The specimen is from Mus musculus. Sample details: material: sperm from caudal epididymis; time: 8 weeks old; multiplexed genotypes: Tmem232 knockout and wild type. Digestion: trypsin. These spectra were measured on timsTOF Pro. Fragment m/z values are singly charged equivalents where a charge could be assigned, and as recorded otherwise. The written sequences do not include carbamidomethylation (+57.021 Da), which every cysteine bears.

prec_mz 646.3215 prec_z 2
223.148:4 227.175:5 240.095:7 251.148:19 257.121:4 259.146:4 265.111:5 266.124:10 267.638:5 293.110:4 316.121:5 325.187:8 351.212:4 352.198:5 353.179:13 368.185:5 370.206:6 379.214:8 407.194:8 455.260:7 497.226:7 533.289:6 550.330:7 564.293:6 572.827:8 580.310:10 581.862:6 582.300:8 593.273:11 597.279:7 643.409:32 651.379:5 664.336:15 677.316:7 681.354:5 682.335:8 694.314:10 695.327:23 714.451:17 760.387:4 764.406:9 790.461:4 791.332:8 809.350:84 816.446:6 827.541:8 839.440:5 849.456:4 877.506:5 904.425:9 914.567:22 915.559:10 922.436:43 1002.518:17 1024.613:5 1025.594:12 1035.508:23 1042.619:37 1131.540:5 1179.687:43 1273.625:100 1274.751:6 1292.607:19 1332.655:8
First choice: QQLLDTWMEK
Confidence in the match: very strong, 99%
Modified residues: none
Formula: C57H90N14O18S
Calculated monoisotopic mass: 1290.6278 Da
Mass error: +0.5 ppm
Matched intensity: 32%
Bond coverage: 7 of 9
Protein: Anoctamin-1 (Ano1, Q8BHY3)
Organism: Mus musculus
Observed mass: 1290.628 Da
Interpreted peaks:
y(3)+ 407.19
y(4)+ 593.27
y(5)+ 694.31
y(6)+ 809.35
y(7)+ 922.44
y(8)+ 1035.51
y(9)++ 582.30
b(2)+ 257.12
b(3)+ 370.21
y(6)-H2O+ 791.33
y(7)-H2O+ 904.43
b(2)-NH3+ 240.10
b(3)-H2O+ 352.20
b(3)-NH3+ 353.18
b(5)-H2O+ 580.31
b(6)-H2O+ 681.35
b(6)-NH3+ 682.34